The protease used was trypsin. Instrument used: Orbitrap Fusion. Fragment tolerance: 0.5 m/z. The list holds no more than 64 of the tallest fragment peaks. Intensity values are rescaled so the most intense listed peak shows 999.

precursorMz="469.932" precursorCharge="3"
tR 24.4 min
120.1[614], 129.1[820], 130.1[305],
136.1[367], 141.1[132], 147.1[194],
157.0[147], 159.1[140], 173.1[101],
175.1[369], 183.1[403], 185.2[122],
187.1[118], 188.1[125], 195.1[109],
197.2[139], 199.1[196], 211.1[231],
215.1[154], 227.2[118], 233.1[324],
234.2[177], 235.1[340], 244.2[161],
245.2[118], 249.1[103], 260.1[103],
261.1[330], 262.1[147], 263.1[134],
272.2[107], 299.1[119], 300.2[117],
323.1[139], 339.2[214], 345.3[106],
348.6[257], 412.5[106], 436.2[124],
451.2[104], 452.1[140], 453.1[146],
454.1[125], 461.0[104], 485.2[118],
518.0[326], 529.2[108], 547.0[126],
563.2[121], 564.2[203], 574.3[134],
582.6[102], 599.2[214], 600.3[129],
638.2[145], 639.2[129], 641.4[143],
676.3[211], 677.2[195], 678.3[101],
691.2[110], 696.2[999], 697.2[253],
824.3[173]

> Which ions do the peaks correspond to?
175.1 [y1], 599.2 [y5], 696.2 [y6], 348.6 [y6 2+], 824.3 [y7], 518.0 [y9 2+], 574.3 [y10 2+], 261.1 [b2], 157.0 [y1-H2O], 485.2 [y4-NH3], 453.1 [b4-H2O], 233.1 [a2], 697.2 [y6 iso1]

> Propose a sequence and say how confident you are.
MELPLKPPVMPR
Confidence: confident, 99%

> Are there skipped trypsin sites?
No.

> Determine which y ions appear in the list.
y1, y5, y6, y7, y9 and y10.

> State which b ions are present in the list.
b2.